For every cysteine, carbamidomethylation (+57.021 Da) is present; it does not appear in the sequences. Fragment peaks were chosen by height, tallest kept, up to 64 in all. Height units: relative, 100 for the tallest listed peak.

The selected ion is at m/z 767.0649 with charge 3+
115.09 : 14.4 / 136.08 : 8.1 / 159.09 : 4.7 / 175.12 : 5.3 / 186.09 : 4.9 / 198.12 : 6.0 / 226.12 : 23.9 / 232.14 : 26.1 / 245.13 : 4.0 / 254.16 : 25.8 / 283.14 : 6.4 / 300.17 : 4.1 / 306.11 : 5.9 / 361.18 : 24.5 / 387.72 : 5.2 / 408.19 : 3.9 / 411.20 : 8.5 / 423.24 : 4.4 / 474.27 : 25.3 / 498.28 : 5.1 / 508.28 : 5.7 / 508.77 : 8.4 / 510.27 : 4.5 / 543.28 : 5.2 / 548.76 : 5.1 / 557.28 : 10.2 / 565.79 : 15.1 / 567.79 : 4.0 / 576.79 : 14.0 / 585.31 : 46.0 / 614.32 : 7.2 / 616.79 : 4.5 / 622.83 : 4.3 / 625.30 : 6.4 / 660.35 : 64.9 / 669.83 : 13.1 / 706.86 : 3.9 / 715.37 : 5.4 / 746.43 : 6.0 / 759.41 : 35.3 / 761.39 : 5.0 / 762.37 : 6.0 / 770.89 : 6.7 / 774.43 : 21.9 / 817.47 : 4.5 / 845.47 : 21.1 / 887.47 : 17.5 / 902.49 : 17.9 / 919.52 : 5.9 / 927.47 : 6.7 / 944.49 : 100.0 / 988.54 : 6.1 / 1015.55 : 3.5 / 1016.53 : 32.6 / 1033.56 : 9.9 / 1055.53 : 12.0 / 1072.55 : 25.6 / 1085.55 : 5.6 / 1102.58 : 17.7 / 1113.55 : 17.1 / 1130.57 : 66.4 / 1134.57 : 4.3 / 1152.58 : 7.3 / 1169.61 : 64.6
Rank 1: PRPFYLAGNNPQGQVWIEGR (99%)
Modifications: none
Molecular formula: C105H155N31O28
Precursor mass error: +3.1 ppm
Bonds covered: 16 of 19
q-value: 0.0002
Peak identities: imm. Y at 136.08 | imm. W at 159.09 | y1+ at 175.12 | int(QG) at 186.09 | int(PQ-CO) at 198.12 | int(PQ) at 226.12 | y2+ at 232.14 | int(PF) at 245.13 | b2+ at 254.16 | int(PQG) at 283.14 | y3+ at 361.18 | b6++ at 387.72 | int(PFY) at 408.19 | int(PQGQ) at 411.20 | b7++ at 423.24 | y4+ at 474.27 | b4+ at 498.28 | b9++ at 508.77 | int(PQGQV) at 510.27 | b10-NH3++ at 557.28 | b10++ at 565.79 | y10-NH3++ at 576.79 | y10++ at 585.31 | b11++ at 614.32 | y5+ at 660.35 | b12-NH3++ at 669.83 | b13++ at 706.86 | a6+ at 746.43 | y6+ at 759.41 | p-NH3+++ at 761.39 | b14-NH3++ at 762.37 | b14++ at 770.89 | b6+ at 774.43 | a7+ at 817.47 | b7+ at 845.47 | y7+ at 887.47 | b8+ at 902.49 | y8-NH3+ at 927.47 | y8+ at 944.49 | a9+ at 988.54 | b9+ at 1016.53 | y9-NH3+ at 1055.53 | y9+ at 1072.55 | a10+ at 1102.58 | b10-NH3+ at 1113.55 | b10+ at 1130.57 | y10-NH3+ at 1152.58 | y10+ at 1169.61

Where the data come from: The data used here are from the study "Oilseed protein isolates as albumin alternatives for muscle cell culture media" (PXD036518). The sample: organism: Brassica napus; material: rapeseed protein isolate; extract: alkaline extraction, acid precipitation, soluble at pH 7.2, ultrafiltration 3 kDa. The peptides come from proteins digested with trypsin. Mass spectrometer: Orbitrap Exploris 480. Fragmentation method: HCD.